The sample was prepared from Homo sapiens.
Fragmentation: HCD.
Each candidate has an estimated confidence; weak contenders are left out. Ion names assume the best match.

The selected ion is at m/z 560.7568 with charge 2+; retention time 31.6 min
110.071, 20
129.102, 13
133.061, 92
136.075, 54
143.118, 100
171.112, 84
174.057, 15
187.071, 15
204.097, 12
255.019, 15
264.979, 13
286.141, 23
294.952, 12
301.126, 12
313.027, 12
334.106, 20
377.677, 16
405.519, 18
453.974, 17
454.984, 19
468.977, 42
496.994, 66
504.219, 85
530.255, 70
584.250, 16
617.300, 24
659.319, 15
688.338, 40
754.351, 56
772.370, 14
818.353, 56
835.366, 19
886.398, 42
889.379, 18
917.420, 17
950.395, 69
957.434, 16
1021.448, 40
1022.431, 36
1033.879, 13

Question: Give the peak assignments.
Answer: 133.061 = y1 +N; 204.097 = y2 +A; 688.338 = y6; 835.366 = y7 +M[Oxidation]; 950.395 = y8 +D; 1021.448 = y9 +A; 171.112 = b2 +VA; 286.141 = b3 +D; 504.219 = b5 +M[Oxidation]A; 617.300 = b6 +L; 754.351 = b7 +H; 377.677 = b7 2+; 917.420 = b8 +Y; 187.071 = y2-NH3; 818.353 = y7-NH3; 886.398 = y8-CH4SO; 957.434 = y9-CH4SO; 143.118 = a2; 301.126 = HY internal; 334.106 = ADM[Oxidation] internal; 110.071 = imm(H); 136.075 = imm(Y)

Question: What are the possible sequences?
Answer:
* VADM[Oxidation]ALHYAN (confidence 99%)